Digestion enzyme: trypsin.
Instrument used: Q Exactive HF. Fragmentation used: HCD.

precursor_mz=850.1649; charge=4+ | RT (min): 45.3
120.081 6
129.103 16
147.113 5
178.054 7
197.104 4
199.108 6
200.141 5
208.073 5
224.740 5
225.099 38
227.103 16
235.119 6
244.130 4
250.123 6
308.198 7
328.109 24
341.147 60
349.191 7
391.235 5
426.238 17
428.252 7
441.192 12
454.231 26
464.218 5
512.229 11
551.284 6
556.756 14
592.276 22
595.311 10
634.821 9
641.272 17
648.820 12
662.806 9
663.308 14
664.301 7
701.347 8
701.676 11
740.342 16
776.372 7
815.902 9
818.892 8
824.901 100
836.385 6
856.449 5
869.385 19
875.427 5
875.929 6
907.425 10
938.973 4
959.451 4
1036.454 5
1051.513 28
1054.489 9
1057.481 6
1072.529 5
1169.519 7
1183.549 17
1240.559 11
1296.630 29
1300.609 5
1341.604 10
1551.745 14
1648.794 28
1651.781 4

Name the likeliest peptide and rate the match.
SHCIAEVEKDAIPENLPPLTADFAEDKDVCK
P(correct): 0.99

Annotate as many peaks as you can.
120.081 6 imm F
129.103 16 y1-H2O
147.113 5 y1
178.054 7 ?
197.104 4 a2
199.108 6 int. PE-CO
200.141 5 ?
208.073 5 ?
224.740 5 ?
225.099 38 b2
227.103 16 int. PE
235.119 6 ?
244.130 4 int. KD
250.123 6 y2
308.198 7 int. LPP
328.109 24 b3
341.147 60 int. PEN
349.191 7 y3
391.235 5 ?
426.238 17 ?
428.252 7 int. KDAI
441.192 12 b4
454.231 26 int. IPEN
464.218 5 y4
512.229 11 b5
551.284 6 int. PENLP
556.756 14 b10²⁺
592.276 22 b11²⁺
595.311 10 int. PPLTAD
634.821 9 ?
641.272 17 b6
648.820 12 b12²⁺
662.806 9 ?
663.308 14 ?
664.301 7 ?
701.347 8 y19³⁺
701.676 11 y19³⁺ 13C
740.342 16 b7
776.372 7 y14²⁺
815.902 9 y15-H2O²⁺
818.892 8 b15²⁺
824.901 100 y15²⁺
836.385 6 y7
856.449 5 ?
869.385 19 b8
875.427 5 b16²⁺
875.929 6 b16²⁺ 13C
907.425 10 y8
938.973 4 ?
959.451 4 ?
1036.454 5 ?
1051.513 28 y19²⁺
1054.489 9 y9
1057.481 6 ?
1072.529 5 ?
1169.519 7 y10
1183.549 17 b11
1240.559 11 y11
1296.630 29 b12
1300.609 5 ?
1341.604 10 y12
1551.745 14 y14
1648.794 28 y15
1651.781 4 ?

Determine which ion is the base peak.
The ion y15²⁺ accounts for m/z 824.901: the last 15 residues (PPLTADFAEDKDVCK), charge 2+.

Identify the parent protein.
Albumin (ALB, P02769, Bos taurus), residues 310 to 340.